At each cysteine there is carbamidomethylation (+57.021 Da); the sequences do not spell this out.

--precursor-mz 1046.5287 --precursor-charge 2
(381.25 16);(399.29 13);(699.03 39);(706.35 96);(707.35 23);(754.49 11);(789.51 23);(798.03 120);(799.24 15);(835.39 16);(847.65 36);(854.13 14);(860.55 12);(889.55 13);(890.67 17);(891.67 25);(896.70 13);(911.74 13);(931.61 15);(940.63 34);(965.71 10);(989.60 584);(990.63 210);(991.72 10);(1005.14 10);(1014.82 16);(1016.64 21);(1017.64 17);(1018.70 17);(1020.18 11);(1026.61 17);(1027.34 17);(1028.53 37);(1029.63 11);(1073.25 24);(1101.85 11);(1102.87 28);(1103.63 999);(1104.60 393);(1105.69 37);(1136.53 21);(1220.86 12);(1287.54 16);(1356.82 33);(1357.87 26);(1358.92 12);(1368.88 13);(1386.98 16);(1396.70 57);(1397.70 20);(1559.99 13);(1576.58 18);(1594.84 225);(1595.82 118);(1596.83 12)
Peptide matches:
  IVSVVPTPYSTLEPHHCR	confident, 99%
Mods: only the fixed ones
Chemical formula: C93H146N26O27S
Calculated monoisotopic mass: 2091.0571 Da
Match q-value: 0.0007
Neutral mass: 2091.043 Da
Order not shown by the fragments: S3-V4, P6-T7, P8-Y9, S10-E13, P14-R18
Annotated peaks:
(381.25 16) = ?;(399.29 13) = ?;(699.03 39) = y(11)²⁺;(706.35 96) = y(5);(707.35 23) = y(5)+i;(754.49 11) = ?;(789.51 23) = ?;(798.03 120) = y(13)²⁺;(799.24 15) = ?;(835.39 16) = ?;(847.65 36) = y(14)²⁺;(854.13 14) = ?;(860.55 12) = ?;(889.55 13) = ?;(890.67 17) = ?;(891.67 25) = ?;(896.70 13) = ?;(911.74 13) = ?;(931.61 15) = ?;(940.63 34) = y(16)²⁺;(965.71 10) = ?;(989.60 584) = y(17)²⁺;(990.63 210) = ?;(991.72 10) = ?;(1005.14 10) = ?;(1014.82 16) = ?;(1016.64 21) = ?;(1017.64 17) = ?;(1018.70 17) = ?;(1020.18 11) = ?;(1026.61 17) = ?;(1027.34 17) = ?;(1028.53 37) = ?;(1029.63 11) = ?;(1073.25 24) = ?;(1101.85 11) = ?;(1102.87 28) = ?;(1103.63 999) = ?;(1104.60 393) = ?;(1105.69 37) = ?;(1136.53 21) = y(9);(1220.86 12) = ?;(1287.54 16) = ?;(1356.82 33) = ?;(1357.87 26) = ?;(1358.92 12) = ?;(1368.88 13) = ?;(1386.98 16) = ?;(1396.70 57) = y(11);(1397.70 20) = y(11)+i;(1559.99 13) = ?;(1576.58 18) = ?;(1594.84 225) = y(13);(1595.82 118) = y(13)+i;(1596.83 12) = ?

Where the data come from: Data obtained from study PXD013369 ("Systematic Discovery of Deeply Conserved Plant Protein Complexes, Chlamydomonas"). Sample organism: Chlamydomonas reinhardtii. Sample details: run type: fraction series; strain: UTEX 2337 (cell wall-less); material: whole cells; extract: nuclear extract (CelLytic PN kit); method: size exclusion fractionation (BioSep-SEC-s4000), Orbitrap Fusion; fraction: 34. The sample was digested using trypsin. The fragment scans are low resolution (about ±0.5 m/z).